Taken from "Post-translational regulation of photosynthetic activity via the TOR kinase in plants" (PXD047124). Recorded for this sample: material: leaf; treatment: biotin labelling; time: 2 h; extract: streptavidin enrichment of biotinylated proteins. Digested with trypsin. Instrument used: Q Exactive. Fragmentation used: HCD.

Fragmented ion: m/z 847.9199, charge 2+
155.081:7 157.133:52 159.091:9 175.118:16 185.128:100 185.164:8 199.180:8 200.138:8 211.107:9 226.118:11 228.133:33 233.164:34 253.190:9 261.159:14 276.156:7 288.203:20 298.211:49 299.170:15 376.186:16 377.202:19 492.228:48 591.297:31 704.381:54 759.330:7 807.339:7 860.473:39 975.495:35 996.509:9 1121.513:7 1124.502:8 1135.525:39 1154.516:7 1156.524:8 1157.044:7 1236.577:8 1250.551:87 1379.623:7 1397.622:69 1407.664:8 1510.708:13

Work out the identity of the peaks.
[(276.16, "y2"), (377.20, "y3"), (492.23, "y4"), (591.30, "y5"), (704.38, "y6"), (860.47, "y8"), (975.50, "y9"), (1135.53, "y10"), (1250.55, "y11"), (1397.62, "y12"), (1510.71, "y13"), (185.13, "b2"), (298.21, "b3"), (1379.62, "y12-18"), (157.13, "a2"), (233.16, "int. LF-28"), (261.16, "int. LF"), (376.19, "int. LFD")]

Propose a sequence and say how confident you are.
ALLFDC[+57.0215]DGVLVDTEK, probability 0.99

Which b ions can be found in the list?
b2 and b3.

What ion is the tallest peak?
Identity of m/z 185.128: b2 - the first 2 residues (AL), charge 1+.